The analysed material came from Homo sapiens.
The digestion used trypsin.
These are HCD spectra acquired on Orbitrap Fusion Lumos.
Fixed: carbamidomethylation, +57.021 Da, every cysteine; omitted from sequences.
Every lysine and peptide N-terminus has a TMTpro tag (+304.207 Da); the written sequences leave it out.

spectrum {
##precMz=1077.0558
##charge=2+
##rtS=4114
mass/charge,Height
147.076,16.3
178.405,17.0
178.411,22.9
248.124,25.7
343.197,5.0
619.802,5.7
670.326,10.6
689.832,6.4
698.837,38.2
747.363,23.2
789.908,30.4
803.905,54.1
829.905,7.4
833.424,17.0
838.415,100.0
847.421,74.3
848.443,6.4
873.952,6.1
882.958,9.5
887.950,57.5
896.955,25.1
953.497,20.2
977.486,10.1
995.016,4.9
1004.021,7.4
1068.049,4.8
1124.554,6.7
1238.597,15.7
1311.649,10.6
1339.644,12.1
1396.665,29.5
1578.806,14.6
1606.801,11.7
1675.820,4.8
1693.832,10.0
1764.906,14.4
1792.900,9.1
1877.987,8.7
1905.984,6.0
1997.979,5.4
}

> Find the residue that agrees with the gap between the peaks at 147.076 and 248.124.
The match is threonine (T): gap 101.048, residue mass 101.048.

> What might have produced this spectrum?
REEEEFNTGPLSVLTQ
Confidence: 99%

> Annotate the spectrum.
147.076 = y1, 248.124 = y2, 343.197 = y3-H2O, 670.326 = b8²⁺, 689.832 = b9-H2O²⁺, 698.837 = b9²⁺, 747.363 = b10²⁺, 803.905 = b11²⁺, 838.415 = b12-H2O²⁺, 847.421 = b12²⁺, 848.443 = b4, 887.950 = b13-H2O²⁺, 896.955 = b13²⁺, 953.497 = b14²⁺, 977.486 = b5, 995.016 = b15-H2O²⁺, 1004.021 = b15²⁺, 1068.049 = parent-H2O²⁺, 1124.554 = b6, 1238.597 = b7, 1311.649 = a8, 1339.644 = b8, 1396.665 = b9, 1578.806 = a11, 1606.801 = b11, 1675.820 = b12-H2O, 1693.832 = b12, 1764.906 = a13, 1792.900 = b13, 1877.987 = a14, 1905.984 = b14

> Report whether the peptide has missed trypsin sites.
The chain stayed uncut after R1, which makes 1.

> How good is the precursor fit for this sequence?
The m/z calculates to 1077.0559, so the error is -0.1 ppm.

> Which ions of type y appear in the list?
y1 and y2.